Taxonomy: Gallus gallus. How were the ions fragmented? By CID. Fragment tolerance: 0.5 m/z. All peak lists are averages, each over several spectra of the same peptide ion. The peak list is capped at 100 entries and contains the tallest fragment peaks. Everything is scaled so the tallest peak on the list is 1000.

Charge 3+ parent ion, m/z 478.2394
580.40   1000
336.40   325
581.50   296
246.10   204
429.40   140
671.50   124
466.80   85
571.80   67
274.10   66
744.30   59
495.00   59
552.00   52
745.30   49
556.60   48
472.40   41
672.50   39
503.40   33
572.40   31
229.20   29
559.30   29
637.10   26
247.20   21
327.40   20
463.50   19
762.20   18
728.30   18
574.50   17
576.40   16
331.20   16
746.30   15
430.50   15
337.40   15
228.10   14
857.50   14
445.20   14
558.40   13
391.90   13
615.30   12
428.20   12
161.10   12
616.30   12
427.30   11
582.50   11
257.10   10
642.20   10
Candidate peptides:
1) C(+57.02)IGNMGEPASLKR (99%)
Elemental formula: C58H101N19O19S2; Share of listed intensity explained: 70%; Protein: Vitellogenin-2 (VTG2, P02845); Protein's organism: Gallus gallus; Stretches of unproven order: G6-E7, P8-A9, S10-R13
Fragment assignments: 246.10 a2 | 274.10 b2 | 327.40 y6-H2O^2 | 336.40 y6^2 | 429.40 y8^2 | 472.40 p-H2O^3 | 495.00 y9^2 | 503.40 y4 | 552.00 y10^2 | 559.30 b5-NH3 | 580.40 y11^2 | 637.10 y12^2 | 671.50 y6 | 672.50 y6+i | 744.30 b7-H2O